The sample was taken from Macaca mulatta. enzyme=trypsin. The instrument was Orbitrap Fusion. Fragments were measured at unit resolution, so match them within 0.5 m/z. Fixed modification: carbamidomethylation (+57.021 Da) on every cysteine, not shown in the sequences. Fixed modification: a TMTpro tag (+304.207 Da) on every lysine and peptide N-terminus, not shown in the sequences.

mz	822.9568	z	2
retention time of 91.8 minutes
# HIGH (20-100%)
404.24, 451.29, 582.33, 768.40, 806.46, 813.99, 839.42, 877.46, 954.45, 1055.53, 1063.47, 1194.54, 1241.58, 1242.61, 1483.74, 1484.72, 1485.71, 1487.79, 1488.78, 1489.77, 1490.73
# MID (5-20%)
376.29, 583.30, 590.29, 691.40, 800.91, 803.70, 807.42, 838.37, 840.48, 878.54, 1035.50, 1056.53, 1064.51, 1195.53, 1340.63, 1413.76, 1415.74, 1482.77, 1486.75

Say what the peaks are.
a1+ 376.29, b1+ 404.24, y1+ 451.29, y2+ 582.33, y2+ isotope 583.30, b2+ 590.29, b3+ 691.40, y3+ 768.40, b4+ 806.46, b4+ isotope 807.42, precursor-H2O++ 813.99, y4+ 839.42, y4+ isotope 840.48, b5+ 877.46, b5+ isotope 878.54, y5+ 954.45, a6+ 1035.50, y6+ 1055.53, y6+ isotope 1056.53, b6+ 1063.47, b6+ isotope 1064.51, b7+ 1194.54, b7+ isotope 1195.53, y7+ 1241.58, y7+ isotope 1242.61

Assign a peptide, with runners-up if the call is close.
VWTDAWMK
Conf.: 0.99

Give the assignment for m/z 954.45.
That's y5+ at m/z 954.45, in other words the last 5 residues (DAWMK), charge 1+.

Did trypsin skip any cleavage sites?
No missed sites.

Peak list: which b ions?
b1, b2, b3, b4, b5, b6 and b7.

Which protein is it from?
Protein-glutamine gamma-glutamyltransferase 4 (TGM4, A0A5F8AHV0), residues 328 to 335; the same sequence is also encoded elsewhere (other genes: 1).